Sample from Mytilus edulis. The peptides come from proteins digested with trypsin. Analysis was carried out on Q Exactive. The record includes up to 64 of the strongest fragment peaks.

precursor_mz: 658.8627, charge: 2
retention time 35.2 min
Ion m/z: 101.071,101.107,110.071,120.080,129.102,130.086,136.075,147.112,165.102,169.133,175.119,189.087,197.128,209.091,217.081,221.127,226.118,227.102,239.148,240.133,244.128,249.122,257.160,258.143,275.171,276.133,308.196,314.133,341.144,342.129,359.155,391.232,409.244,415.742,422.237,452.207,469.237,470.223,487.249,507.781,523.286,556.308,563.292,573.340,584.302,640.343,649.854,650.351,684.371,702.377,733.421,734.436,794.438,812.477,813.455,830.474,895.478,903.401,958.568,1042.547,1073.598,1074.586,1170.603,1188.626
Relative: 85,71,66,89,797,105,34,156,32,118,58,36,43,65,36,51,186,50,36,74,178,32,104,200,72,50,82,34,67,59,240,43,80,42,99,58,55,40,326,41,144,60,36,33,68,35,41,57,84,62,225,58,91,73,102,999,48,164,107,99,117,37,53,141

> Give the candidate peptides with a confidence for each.
KDDKPPITFQK, near certain, 99%

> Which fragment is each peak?
y7 (830.474), y1-H2O (129.102), b4 (487.249), b3 (359.155), y6 (733.421), y2-NH3 (258.143), b2-H2O (226.118), b2 (244.128), y1 (147.112), y4 (523.286), y10 (1188.626), y9 (1073.598), y8 (958.568), y1-NH3 (130.086), y2-H2O (257.160), b9 (1042.547), y3 (422.237), b7 (794.438), imm F (120.080), imm Q (101.071), internal PPITFQ (684.371), internal PPI (308.196), internal PPIT (409.244), y2 (275.171), a1 (101.107), b5 (584.302), b3-H2O (341.144), a5 (556.308), b3-NH3 (342.129), precursor-NH3^2 (650.351), b4-H2O (469.237), b10 (1170.603), internal TF-CO (221.127), internal FQ (276.133), b2-NH3 (227.102), b8 (895.478), y7^2 (415.742), precursor-H2O^2 (649.854), b4-NH3 (470.223), internal TF (249.122)

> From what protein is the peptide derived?
TAGLN (MEDL_63466, A0A8S3V391), residues 79 to 89.